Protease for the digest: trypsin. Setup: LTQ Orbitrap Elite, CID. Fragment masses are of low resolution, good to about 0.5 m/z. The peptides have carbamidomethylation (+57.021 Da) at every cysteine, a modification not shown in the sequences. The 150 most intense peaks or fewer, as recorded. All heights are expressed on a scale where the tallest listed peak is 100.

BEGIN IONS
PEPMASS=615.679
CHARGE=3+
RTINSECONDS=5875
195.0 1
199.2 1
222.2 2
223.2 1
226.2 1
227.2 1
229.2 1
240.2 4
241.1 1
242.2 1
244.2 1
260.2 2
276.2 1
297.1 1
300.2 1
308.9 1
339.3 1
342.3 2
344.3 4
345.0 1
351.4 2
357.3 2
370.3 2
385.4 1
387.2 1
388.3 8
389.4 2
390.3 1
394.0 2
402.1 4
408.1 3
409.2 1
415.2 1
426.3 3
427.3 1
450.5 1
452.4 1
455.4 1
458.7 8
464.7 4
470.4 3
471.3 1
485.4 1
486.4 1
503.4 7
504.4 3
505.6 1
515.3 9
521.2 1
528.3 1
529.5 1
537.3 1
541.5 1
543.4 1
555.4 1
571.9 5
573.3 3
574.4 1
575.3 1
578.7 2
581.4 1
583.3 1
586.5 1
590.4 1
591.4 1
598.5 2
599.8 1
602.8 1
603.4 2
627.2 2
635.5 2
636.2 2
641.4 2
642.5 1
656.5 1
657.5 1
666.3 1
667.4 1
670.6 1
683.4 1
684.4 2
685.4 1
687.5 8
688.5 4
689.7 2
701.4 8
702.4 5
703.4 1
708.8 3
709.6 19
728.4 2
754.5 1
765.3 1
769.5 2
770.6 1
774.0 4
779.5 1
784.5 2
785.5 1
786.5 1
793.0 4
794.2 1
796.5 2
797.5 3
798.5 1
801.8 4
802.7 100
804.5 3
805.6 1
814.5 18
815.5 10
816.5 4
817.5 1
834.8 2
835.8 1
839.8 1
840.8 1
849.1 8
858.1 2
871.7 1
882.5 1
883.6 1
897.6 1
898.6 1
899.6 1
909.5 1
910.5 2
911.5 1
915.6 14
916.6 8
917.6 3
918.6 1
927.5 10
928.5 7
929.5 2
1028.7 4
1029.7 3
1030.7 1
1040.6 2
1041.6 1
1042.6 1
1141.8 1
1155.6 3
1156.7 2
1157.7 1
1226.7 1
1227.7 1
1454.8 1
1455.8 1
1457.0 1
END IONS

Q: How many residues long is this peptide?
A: Length: 16 residues.

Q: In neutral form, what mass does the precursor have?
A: 1844.015 Da, calculated as (m/z − 1.00728) × 3.

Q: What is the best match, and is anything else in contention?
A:
1. YSIHTTVINNISLITR | probable

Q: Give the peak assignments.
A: y10++ = 571.9; b7 = 802.7; b7++ = 402.1; b8 = 915.6; b8++ = 458.7; b9++ = 515.3; b8 iso1 = 916.6

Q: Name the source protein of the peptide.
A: Adhesion G protein-coupled receptor F5 (Adgrf5, G5E8Q8), residues 317 to 332.

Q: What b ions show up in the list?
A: b7, b8 and b9.

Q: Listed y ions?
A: y10.

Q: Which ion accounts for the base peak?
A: m/z 802.7 is due to b7, that is, the first 7 residues (YSIHTTV), charge 1+.